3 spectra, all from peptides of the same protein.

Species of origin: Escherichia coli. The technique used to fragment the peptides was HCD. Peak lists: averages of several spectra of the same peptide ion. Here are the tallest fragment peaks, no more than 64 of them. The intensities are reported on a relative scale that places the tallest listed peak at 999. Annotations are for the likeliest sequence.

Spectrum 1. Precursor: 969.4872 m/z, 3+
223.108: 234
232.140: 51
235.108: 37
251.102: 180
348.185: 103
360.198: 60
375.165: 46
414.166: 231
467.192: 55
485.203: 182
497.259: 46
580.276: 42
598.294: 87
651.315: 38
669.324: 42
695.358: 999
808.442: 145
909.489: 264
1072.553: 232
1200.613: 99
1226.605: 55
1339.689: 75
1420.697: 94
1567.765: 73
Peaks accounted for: 232.140 [y2], 360.198 [y3], 497.259 [y4], 695.358 [y6], 348.185 [y6++], 808.442 [y7], 909.489 [y8], 1072.553 [y9], 1200.613 [y10], 1420.697 [y12], 1567.765 [y13], 251.102 [b2], 414.166 [b3], 485.203 [b4], 669.324 [b6], 1226.605 [b11], 1339.689 [b12], 467.192 [b4-H2O], 580.276 [b5-H2O], 651.315 [b6-H2O], 223.108 [a2], 235.108 [YA internal]
First choice: SYYALAESVKNIFGYQYTIPTHQGR [firm, 99%]

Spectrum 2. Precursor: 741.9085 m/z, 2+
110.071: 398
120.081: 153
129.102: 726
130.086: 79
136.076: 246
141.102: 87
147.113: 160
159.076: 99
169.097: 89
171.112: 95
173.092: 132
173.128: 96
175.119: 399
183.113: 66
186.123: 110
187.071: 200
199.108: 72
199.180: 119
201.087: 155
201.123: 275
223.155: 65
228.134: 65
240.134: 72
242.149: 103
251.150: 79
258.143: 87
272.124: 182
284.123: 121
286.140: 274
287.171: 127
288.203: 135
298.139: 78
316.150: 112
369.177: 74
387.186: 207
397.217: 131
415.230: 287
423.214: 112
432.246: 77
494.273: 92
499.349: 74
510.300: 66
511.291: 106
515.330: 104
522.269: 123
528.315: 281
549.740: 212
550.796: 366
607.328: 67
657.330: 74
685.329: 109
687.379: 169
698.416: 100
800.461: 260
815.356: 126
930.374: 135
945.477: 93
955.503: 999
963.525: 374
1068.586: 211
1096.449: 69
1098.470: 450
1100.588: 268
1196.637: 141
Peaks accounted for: 175.119 [y1], 288.203 [y2], 698.416 [y6], 955.503 [y8], 1068.586 [y9], 1196.637 [y10], 159.076 [b2], 287.171 [b3], 415.230 [b4], 528.315 [b5], 397.217 [b4-H2O], 510.300 [b5-H2O], 511.291 [b5-NH3], 298.139 [PAE internal]
First choice: TGKQLPC[+57.0215]PAELLR [firm, 99%]

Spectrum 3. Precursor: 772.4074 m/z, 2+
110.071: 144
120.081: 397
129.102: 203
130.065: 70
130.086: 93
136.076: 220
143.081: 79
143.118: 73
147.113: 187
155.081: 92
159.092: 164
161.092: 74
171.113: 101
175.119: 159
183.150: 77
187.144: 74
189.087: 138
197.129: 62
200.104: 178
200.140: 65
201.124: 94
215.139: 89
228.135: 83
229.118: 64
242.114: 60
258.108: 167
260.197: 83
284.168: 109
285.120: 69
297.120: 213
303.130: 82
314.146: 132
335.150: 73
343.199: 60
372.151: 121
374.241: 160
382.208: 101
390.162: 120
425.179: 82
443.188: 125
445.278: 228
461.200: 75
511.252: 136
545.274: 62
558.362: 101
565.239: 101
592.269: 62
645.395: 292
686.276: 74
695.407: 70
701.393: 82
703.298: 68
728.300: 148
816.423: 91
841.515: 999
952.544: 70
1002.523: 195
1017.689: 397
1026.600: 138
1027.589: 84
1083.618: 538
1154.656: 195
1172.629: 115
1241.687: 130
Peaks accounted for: 147.113 [y1], 260.197 [y2], 374.241 [y3], 445.278 [y4], 558.362 [y5], 645.395 [y6], 841.515 [y8], 1026.600 [y10], 1083.618 [y11], 1154.656 [y12], 1241.687 [y13], 189.087 [b2], 303.130 [b3], 390.162 [b4], 461.200 [b5], 703.298 [b8], 129.102 [y1-H2O], 130.086 [y1-NH3], 952.544 [y9-NH3], 285.120 [b3-H2O], 372.151 [b4-H2O], 443.188 [b5-H2O], 686.276 [b8-NH3], 161.092 [a2], 197.129 [PV internal], 200.140 [NL-CO internal], 201.124 [SL internal], 228.135 [NL internal], 314.146 [AGGQ internal], 382.208 [GQPV internal], 1027.589 [y10 isotope]
First choice: TSNSAGGQPVSLANLK [firm, 99%]

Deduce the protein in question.
Tryptophanase (tnaA, P0A853).

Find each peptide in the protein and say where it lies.
SYYALAESVKNIFGYQYTIPTHQGR (79-103), TSNSAGGQPVSLANLK (196-211), TGKQLPCPAELLR (407-419).

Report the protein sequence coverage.
A total of 54 of 471 residues (11%).